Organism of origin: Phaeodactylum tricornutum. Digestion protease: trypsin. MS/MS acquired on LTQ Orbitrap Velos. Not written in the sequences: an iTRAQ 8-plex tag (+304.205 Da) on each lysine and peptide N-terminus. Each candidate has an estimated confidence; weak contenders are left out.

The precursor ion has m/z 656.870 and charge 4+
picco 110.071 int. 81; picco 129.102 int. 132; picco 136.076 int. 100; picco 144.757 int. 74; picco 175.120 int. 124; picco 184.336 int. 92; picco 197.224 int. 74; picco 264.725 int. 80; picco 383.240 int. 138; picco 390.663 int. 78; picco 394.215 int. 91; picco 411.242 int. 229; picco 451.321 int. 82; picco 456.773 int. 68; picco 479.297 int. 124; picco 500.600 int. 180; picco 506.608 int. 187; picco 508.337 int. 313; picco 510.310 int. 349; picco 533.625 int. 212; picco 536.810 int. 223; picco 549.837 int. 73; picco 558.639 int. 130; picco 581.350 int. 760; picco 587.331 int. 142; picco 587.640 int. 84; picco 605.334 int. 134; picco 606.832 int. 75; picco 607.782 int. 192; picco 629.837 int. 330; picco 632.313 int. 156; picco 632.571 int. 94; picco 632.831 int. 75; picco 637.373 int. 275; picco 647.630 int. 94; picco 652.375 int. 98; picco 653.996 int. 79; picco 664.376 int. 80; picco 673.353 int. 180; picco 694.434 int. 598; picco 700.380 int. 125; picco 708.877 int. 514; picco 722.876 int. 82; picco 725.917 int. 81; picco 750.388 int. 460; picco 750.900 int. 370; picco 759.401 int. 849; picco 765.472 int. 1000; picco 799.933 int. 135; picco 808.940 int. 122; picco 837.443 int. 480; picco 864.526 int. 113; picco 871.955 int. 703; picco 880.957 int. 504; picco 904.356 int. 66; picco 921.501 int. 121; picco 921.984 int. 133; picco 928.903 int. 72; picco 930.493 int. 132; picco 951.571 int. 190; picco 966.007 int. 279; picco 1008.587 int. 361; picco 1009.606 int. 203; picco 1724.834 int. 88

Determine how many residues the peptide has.
Number of residues: 20.

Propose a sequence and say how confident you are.
  GYKDADSATVGSVALAVHVR [99%]

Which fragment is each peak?
ion	m/z
y1	175.120
y3	411.242
y4	510.310
y5	581.350
y6	694.434
y7	765.472
y7++	383.240
y8	864.526
y9	951.571
y10	1008.587
b3++	479.297
b4++	536.810
b6++	629.837
b7++	673.353
b8++	708.877
b9++	759.401
b10++	808.940
b11++	837.443
b12++	880.957
b13++	930.493
b14++	966.007
y3-NH3	394.215
b8-NH3++	700.380
b9-H2O++	750.388
b9-NH3++	750.900
b10-H2O++	799.933
b12-H2O++	871.955
b13-H2O++	921.501
b13-NH3++	921.984
parent-H2O++++	652.375
imm H	110.071
imm Y	136.076

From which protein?
fructose-bisphosphate aldolase (Fba3, B7G4R3), residues 73 to 92.

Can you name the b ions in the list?
b3, b4, b6, b7, b8, b9, b10, b11, b12, b13 and b14.

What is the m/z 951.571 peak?
m/z 951.571: y9, the last 9 residues (SVALAVHVR), charge 1+.

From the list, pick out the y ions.
y1, y3, y4, y5, y6, y7, y8, y9 and y10.